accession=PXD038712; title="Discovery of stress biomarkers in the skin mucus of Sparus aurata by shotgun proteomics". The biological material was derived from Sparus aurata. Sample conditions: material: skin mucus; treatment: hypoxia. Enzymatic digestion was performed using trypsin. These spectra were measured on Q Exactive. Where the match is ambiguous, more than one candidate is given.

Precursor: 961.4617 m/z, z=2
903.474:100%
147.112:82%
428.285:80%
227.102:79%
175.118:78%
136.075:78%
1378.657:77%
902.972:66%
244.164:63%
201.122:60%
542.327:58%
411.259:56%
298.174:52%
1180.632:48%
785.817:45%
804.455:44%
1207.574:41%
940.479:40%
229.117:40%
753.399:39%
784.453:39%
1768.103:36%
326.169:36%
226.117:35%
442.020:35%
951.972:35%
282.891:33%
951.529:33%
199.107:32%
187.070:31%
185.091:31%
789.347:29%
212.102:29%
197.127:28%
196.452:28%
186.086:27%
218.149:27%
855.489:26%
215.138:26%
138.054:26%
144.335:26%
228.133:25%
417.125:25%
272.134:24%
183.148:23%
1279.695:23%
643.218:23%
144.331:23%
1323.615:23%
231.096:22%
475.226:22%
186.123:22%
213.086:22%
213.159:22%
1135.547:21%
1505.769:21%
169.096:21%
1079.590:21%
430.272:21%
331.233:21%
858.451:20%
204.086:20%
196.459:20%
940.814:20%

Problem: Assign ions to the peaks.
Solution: y1 at 147.112 | y2 at 218.149 | y3 at 331.233 | y4 at 428.285 | y5 at 542.327 | y7 at 804.455 | y8 at 951.529 | y9 at 1079.590 | y10 at 1180.632 | y11 at 1279.695 | y13++ at 753.399 | b2 at 187.070 | b4 at 417.125 | b6 at 643.218 | y2-NH3 at 201.122 | y4-NH3 at 411.259 | int PEV at 326.169 | Y immonium at 136.075

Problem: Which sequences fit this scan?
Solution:
1. ADDDPEVTQFYVNPIAK	confident

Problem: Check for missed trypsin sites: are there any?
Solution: There are none.